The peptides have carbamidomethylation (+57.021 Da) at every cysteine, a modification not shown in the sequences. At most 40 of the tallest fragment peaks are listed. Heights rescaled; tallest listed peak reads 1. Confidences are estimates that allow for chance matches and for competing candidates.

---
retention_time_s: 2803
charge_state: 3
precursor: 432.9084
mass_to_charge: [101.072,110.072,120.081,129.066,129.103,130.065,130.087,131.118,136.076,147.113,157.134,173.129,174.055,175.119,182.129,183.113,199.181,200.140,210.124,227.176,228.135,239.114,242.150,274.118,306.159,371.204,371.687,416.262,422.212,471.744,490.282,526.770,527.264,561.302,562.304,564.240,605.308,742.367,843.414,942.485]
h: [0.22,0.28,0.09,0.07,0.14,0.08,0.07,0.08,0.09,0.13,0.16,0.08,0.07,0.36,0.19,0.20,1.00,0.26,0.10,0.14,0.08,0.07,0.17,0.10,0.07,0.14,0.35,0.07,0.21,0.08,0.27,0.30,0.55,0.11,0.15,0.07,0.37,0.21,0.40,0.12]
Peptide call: LIQVTHDALMR
How sure: very high, 99%
Modified residues: none; Intensity explained: 73%; Bonds covered: 9 of 10; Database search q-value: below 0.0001; Organism: Paracoccus denitrificans; Neutral mass: 1295.703 Da; Order taken from the database: none
Peak labels: 101.072 is Q immonium, 110.072 is H immonium, 175.119 is y1+, 199.181 is a2+, 200.140 is int. QV-CO, 210.124 is y3++, 227.176 is b2+, 228.135 is int. QV, 239.114 is int. TH, 242.150 is int. IQ, 306.159 is y2+, 371.687 is y6++, 422.212 is y7++, 471.744 is y8++, 490.282 is y4+, 526.770 is y9-H2O++, 527.264 is y9-NH3++, 605.308 is y5+, 742.367 is y6+, 843.414 is y7+, 942.485 is y8+

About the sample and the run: The sample under study is from Paracoccus denitrificans PD1222. Experimental condition: strain: PD1222; material: cells; time: mid-exponential phase; extract: SDS lysate, tryptic peptides (SP3). Protease for the digest: trypsin. Acquisition was done on Q Exactive.